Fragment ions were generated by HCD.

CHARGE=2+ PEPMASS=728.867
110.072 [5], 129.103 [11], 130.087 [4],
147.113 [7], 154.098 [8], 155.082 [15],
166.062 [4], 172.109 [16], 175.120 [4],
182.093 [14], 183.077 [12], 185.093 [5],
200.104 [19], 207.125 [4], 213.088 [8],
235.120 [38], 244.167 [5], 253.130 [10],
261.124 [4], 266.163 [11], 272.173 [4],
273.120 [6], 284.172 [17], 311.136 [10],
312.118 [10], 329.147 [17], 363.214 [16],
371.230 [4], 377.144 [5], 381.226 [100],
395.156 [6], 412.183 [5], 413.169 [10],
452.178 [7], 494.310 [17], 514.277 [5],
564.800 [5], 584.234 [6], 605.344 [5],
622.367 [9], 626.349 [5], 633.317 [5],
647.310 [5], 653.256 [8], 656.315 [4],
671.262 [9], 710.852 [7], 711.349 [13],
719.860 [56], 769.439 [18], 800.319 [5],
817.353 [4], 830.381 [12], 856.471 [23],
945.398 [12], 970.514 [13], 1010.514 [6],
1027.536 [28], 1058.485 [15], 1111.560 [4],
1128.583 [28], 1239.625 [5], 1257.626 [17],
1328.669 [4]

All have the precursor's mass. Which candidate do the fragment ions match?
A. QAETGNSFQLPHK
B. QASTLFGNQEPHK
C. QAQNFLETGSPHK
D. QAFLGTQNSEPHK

Pick A, QAETGNSFQLPHK.

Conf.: 99%
Matched peaks: y1 (147.113), y2 (284.172), y3 (381.226), y4 (494.310), y5 (622.367), y6 (769.439), y7 (856.471), y8 (970.514), y9 (1027.536), y10 (1128.583), y10 2+ (564.800), y11 (1257.626), y12 (1328.669), b2 (200.104), b3 (329.147), y1-H2O (129.103), y1-NH3 (130.087), y2-H2O (266.163), y3-H2O (363.214), y5-NH3 (605.344), y9-NH3 (1010.514), y10-NH3 (1111.560), y11-H2O (1239.625), b2-H2O (182.093), b2-NH3 (183.077), b3-H2O (311.136), b3-NH3 (312.118), b4-H2O (412.183), b4-NH3 (413.169), b6-NH3 (584.234), b7-NH3 (671.262), b8-H2O (817.353), b10-H2O (1058.485), a2 (172.109), precursor-H2O 2+ (719.860), int PH-CO (207.125), int PH (235.120), int TGN (273.120), imm(H) (110.072)